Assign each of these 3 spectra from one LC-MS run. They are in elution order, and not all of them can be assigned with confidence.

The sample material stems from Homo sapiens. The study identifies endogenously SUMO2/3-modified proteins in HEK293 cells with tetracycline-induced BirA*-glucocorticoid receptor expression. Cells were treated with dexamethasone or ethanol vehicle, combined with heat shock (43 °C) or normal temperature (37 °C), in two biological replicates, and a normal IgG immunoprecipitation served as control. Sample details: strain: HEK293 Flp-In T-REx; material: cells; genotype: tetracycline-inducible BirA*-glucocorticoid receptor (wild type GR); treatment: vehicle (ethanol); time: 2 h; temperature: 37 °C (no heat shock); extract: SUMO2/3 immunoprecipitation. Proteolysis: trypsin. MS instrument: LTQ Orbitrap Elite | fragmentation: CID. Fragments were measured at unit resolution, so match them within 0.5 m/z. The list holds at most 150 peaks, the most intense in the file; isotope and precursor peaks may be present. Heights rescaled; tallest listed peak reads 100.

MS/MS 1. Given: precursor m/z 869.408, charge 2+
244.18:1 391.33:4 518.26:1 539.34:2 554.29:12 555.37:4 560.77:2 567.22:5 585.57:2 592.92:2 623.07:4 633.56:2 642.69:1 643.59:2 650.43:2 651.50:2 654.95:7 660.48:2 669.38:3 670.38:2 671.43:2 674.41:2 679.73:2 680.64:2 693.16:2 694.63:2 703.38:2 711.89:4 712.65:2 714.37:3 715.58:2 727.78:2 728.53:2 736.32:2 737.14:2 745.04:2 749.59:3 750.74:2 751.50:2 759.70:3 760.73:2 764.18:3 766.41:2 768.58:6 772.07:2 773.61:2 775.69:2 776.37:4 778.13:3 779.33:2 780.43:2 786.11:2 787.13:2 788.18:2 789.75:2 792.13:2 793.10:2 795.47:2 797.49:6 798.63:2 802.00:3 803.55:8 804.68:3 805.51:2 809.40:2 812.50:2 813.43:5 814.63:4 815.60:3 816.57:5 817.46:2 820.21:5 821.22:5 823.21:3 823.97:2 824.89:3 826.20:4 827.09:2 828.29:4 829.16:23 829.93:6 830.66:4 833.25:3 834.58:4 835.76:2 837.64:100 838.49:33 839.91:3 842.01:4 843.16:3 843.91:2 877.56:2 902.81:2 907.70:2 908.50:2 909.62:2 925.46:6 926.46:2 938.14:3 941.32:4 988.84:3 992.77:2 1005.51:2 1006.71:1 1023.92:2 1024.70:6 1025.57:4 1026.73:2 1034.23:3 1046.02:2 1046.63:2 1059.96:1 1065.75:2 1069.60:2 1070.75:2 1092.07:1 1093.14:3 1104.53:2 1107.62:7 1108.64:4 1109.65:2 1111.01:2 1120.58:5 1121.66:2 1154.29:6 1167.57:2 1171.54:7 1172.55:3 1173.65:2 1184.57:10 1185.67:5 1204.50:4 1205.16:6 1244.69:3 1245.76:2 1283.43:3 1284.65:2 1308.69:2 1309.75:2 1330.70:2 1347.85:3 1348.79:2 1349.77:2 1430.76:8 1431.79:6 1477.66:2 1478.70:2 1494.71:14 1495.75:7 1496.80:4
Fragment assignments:
391.33 → y(3)+
554.29 → y(4)+
669.38 → y(5)+
797.49 → y(6)+
925.46 → y(7)+
1171.54 → y(9)+
1308.69 → y(10)+
567.22 → b(5)+
714.37 → b(6)+
813.43 → b(7)+
1184.57 → b(10)+
1494.71 → b(12)+
780.43 → y(6)-NH3+
539.34 → a(5)+
555.37 → y(4)+ isotope
670.38 → y(5)+ isotope
798.63 → y(6)+ isotope
926.46 → y(7)+ isotope
1172.55 → y(9)+ isotope
1185.67 → b(10)+ isotope
1495.75 → b(12)+ isotope
Likeliest peptide: MALNHM[+15.9949]VQQDYFPK
Confidence: 0.99
Bond coverage: 9 of 13 | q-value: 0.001 | Precursor neutral mass: 1736.801 Da | Specificity: one end was not made by the enzyme

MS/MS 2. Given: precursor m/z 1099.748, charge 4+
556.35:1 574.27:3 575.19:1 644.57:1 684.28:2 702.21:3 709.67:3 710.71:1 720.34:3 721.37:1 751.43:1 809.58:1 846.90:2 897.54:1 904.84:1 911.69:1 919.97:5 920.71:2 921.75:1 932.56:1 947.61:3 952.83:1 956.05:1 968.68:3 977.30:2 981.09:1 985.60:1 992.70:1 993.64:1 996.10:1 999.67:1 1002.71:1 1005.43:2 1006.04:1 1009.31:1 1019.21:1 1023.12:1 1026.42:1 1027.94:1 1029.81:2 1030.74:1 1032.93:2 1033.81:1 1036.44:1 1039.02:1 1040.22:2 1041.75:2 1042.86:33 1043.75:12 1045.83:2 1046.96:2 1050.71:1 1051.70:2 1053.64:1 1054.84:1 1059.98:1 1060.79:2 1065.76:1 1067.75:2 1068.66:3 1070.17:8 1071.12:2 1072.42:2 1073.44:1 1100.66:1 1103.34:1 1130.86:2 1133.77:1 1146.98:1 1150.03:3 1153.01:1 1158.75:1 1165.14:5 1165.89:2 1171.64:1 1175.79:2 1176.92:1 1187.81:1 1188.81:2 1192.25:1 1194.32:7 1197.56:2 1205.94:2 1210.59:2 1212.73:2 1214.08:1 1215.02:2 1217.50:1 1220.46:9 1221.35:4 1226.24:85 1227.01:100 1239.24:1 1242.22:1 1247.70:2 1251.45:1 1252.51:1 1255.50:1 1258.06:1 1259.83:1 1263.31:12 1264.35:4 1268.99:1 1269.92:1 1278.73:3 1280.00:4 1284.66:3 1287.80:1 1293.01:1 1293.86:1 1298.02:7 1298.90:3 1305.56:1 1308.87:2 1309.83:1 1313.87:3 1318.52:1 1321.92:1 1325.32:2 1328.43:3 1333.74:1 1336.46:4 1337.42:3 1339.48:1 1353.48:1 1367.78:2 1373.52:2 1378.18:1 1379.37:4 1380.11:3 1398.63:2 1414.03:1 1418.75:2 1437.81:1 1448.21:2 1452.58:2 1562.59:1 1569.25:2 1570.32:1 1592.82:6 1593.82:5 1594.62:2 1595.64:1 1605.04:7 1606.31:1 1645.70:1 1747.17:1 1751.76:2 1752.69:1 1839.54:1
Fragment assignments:
1418.75 → y(12)+
1042.86 → y(18)++
1150.03 → y(20)++
1278.73 → y(22)++
1569.25 → y(27)++
1605.04 → y(28)++
1070.17 → y(28)+++
1226.24 → y(33)+++
1336.46 → y(36)+++
720.34 → b(6)+
1220.46 → y(33)-H2O+++
574.27 → b(5)-H2O+
702.21 → b(6)-H2O+
1751.76 → b(16)-H2O+
1263.31 → y(34)-H2O+++ or y(34)-NH3+++
575.19 → b(5)-H2O+ isotope
721.37 → b(6)+ isotope
1752.69 → b(16)-H2O+ isotope
Likeliest peptide: EMEDSQPSGQVASFFEAEQVDPGHFLDN[+0.9840]KDQEEALSLDR
Confidence: 0.60
Runners-up: EMEDSQPSGQVASFFEAEQVDPGHFLDNKDQ[+0.9840]EEALSLDR - 0.15; EMEDSQPSGQVASFFEAEQVDPGHFLDNKDQEEALSLDR picked at isotope +1 - 0.10
Precursor neutral mass: 4394.963 Da

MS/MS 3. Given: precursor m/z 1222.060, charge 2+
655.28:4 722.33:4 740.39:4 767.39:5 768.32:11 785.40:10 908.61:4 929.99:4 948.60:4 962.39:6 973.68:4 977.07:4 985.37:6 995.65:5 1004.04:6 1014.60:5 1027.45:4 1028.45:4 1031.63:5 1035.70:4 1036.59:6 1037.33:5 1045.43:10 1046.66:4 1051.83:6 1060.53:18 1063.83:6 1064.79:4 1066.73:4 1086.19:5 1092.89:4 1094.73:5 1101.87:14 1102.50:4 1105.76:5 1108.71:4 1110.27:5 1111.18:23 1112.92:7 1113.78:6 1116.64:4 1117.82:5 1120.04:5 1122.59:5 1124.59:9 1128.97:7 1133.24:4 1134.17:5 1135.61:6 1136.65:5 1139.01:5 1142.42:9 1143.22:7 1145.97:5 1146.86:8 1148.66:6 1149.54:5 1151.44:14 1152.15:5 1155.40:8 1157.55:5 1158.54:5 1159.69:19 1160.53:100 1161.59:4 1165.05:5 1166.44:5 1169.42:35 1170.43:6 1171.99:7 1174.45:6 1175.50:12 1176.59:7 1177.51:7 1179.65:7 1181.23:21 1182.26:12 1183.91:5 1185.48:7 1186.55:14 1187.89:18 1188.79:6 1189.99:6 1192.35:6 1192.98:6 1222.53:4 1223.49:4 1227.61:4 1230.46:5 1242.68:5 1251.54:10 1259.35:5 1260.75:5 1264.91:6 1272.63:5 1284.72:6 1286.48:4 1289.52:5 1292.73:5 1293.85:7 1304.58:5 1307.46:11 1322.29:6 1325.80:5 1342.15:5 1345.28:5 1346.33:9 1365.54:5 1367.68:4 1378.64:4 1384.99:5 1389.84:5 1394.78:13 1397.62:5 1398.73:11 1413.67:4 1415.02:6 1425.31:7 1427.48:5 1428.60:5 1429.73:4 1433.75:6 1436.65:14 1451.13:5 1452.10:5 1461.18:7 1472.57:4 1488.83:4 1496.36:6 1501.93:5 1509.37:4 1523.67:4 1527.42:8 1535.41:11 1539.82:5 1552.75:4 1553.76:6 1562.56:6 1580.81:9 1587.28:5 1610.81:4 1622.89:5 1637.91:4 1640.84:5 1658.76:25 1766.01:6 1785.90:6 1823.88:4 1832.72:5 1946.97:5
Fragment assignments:
1251.54 → y(12)+
1398.73 → y(13)+
1658.76 → y(15)+
1946.97 → y(18)+
785.40 → b(7)+
1045.43 → b(9)+
1307.46 → b(11)+
1394.78 → b(12)+
1580.81 → b(13)+
767.39 → b(7)-H2O+
768.32 → b(7)-NH3+
1027.45 → b(9)-H2O+
1028.45 → b(9)-NH3+
1174.45 → b(10)-H2O+
1175.50 → b(10)-NH3+
1176.59 → b(10)-NH3+ isotope
Likeliest peptide: GIYYNSSPYFDSWGQGTTLTVS
Confidence: 0.90
Bond coverage: 7 of 21 | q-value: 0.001 | Precursor neutral mass: 2442.105 Da | Specificity: one end was not made by the enzyme